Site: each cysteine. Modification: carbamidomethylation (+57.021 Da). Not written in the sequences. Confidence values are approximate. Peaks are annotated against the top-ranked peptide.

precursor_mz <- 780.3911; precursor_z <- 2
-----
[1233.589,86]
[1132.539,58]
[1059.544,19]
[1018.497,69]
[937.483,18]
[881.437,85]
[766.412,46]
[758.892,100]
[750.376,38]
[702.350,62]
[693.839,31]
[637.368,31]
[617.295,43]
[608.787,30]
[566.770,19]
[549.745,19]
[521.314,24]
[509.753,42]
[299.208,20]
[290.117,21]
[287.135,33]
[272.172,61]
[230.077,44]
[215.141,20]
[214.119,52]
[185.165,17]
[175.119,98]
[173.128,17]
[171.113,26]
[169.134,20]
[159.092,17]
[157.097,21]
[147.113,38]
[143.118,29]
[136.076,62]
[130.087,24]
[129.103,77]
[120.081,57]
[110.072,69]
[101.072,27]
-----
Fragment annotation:
110.072: H immonium
129.103: a1
136.076: Y immonium
143.118: int GI-CO
157.097: b1
171.113: int GI
175.119: y1
214.119: b2
215.141: int IT
299.208: a3
509.753: y8 2+
566.770: y9 2+
608.787: y10-NH3 2+
617.295: y10 2+
637.368: y5
693.839: y12-NH3 2+
702.350: y12 2+
766.412: y6
881.437: y7
1018.497: y8
1132.539: y9
1233.589: y10
Plausible peptides:
#1 (carb)-IGITNHDEYSLVR (almost certain)
Calculated mass: 1558.7740 Da | Intensity explained: 64% | Backbone bonds with an ion: 9 of 12 | Protein match: Talin-1 (TLN1, Q9Y490) | Species: Homo sapiens | Observed mass: 1558.768 Da | Residues the ladder does not order: Y9-V12

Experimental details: The sample comes from Homo sapiens. The protein sample was treated with trypsin for digestion. Frag. method: HCD.